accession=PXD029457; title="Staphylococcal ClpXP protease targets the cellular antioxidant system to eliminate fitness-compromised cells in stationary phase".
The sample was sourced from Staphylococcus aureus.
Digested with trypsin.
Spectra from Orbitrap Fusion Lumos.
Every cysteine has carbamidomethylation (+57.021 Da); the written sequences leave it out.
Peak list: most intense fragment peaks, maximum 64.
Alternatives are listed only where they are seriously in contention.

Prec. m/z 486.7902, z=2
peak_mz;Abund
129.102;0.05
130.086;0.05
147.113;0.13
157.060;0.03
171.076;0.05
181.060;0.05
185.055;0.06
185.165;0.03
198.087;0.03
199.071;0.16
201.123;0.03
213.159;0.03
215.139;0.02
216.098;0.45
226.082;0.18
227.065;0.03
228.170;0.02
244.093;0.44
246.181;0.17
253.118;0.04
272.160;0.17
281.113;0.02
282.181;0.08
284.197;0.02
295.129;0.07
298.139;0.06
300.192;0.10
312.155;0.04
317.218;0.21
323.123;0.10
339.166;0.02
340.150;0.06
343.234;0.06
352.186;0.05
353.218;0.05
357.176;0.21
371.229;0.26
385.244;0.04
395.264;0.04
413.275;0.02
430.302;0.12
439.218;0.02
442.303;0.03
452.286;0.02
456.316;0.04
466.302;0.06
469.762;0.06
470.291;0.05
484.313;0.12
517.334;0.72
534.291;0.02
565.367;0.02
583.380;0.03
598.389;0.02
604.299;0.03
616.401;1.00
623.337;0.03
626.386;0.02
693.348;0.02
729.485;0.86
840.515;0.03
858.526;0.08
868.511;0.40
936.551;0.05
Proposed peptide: NELVSLAVK (prob. 0.99)
Molecular formula: C43H77N11O14; Mass error: +0.7 ppm; Matched intensity: 73%; Backbone bonds with an ion: 8 of 8; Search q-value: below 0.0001; Order taken from the database: none
What each peak is:
616.401 → y6
729.485 → y7
517.334 → y5
216.098 → a2
244.093 → b2
371.229 → VSLA internal
317.218 → y3
357.176 → b3
226.082 → b2-H2O
246.181 → y2
272.160 → SLA internal
147.113 → y1
430.302 → y4
300.192 → y3-NH3
858.526 → y8
340.150 → b3-NH3
129.102 → y1-H2O
130.086 → y1-NH3
840.515 → y8-H2O
201.123 → SL internal
185.165 → LV-CO internal
227.065 → b2-NH3
213.159 → LV internal
598.389 → y6-H2O
284.197 → LAV internal
228.170 → y2-H2O
413.275 → y4-NH3
439.218 → b4-NH3
339.166 → b3-H2O